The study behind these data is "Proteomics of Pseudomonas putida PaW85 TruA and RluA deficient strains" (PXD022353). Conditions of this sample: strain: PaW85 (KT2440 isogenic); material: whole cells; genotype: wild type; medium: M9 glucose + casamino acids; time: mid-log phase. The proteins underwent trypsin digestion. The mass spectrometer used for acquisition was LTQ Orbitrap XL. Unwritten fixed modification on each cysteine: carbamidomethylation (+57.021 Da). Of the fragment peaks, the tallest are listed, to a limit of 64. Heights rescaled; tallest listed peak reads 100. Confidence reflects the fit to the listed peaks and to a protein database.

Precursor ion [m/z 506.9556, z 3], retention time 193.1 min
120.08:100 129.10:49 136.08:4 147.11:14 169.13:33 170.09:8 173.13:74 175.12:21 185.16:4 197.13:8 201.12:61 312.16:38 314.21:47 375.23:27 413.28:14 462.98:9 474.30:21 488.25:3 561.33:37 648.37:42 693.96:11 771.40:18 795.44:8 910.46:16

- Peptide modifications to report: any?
  Modifications to report: none.

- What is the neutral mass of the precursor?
  1517.845 Da = 3 × (m/z − 1.00728).

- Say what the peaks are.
  175.12 = y1 +R, 375.23 = y3 +SL, 474.30 = y4 +V, 561.33 = y5 +S, 648.37 = y6 +S, 795.44 = y7 +F, 910.46 = y8 +D, 201.12 = b2 +TV, 314.21 = b3 +L, 413.28 = b4 +V, 173.13 = a2, 169.13 = internal-VP-CO, 197.13 = internal-VP, 312.16 = internal-PVD, 120.08 = Imm-F

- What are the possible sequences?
  TVLVPVDFSSVSLR [high]